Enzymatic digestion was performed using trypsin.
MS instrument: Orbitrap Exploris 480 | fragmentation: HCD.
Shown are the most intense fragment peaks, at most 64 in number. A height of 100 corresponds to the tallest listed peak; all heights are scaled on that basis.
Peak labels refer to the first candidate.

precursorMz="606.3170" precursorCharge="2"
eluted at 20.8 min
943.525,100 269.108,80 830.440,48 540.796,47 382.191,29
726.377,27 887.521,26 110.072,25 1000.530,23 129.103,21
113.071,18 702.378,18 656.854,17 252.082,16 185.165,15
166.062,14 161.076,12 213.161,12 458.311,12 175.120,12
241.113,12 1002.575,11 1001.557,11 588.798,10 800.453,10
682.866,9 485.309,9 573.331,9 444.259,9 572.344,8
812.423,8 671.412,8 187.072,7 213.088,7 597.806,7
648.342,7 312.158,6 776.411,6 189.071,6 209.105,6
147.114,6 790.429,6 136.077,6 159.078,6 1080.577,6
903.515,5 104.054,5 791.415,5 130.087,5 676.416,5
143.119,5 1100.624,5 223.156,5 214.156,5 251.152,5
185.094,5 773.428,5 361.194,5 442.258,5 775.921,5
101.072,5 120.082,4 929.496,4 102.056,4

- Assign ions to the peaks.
  175.120	y1 +R
458.311	y4 +VLA
702.378	y6 +ED
830.440	y7 +Q
943.525	y8 +L
1080.577	y9 +H
540.796	y9^2
269.108	b2 +MH
382.191	b3 +L
812.423	y7-18
241.113	a2
597.806	parent-17^2
185.165	int VL-28
213.161	int VL
223.156	int HL-28
251.152	int HL
101.072	immonium Q
102.056	immonium E
104.054	immonium M
110.072	immonium H

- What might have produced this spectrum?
    MHLQEDVLAR, 99%

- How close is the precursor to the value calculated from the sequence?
  m/z (calc) = 606.3137; error = +5.4 ppm.

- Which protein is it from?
  NGG1p interacting factor NIF3 (GFC01_16190, A0A6N7IW49, Desulfofundulus thermobenzoicus), residues 117 to 126; it is shared, with other genes numbering 1.